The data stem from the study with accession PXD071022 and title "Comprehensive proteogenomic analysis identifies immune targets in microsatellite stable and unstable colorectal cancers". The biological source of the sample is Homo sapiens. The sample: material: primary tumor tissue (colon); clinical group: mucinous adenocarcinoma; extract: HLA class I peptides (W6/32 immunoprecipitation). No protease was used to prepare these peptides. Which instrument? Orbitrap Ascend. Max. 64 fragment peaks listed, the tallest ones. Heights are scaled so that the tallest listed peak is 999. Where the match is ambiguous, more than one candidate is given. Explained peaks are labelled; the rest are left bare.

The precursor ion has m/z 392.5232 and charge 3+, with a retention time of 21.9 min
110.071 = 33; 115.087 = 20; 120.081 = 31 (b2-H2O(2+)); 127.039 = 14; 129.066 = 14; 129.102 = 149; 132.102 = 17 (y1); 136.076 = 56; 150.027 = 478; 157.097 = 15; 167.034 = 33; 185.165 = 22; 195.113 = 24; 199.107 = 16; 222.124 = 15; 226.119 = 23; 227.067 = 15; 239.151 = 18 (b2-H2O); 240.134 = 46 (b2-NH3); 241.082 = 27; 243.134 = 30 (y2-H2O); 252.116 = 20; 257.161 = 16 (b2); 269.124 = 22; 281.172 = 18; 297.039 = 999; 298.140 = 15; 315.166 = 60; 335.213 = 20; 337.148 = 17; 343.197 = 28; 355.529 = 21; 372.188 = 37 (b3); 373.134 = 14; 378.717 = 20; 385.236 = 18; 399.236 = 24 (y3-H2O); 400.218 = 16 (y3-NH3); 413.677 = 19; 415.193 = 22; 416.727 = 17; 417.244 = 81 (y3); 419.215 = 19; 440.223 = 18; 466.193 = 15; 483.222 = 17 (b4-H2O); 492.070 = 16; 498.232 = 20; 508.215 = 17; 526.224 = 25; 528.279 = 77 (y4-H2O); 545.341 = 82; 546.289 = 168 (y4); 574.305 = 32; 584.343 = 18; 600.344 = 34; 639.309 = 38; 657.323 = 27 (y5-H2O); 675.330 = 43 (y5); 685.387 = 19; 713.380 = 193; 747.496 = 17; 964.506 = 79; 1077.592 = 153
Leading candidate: KQDEEEREL
Assignment confidence: secure
Chemical formula: C47H78N14O21
Monoisotopic mass: 1174.5466 Da
Source protein: RNA polymerase-associated protein CTR9 homolog (CTR9, Q6PD62)
Observed mass: 1174.548 Da
Order not fixed by the main ion series: K1-Q2, R7-E8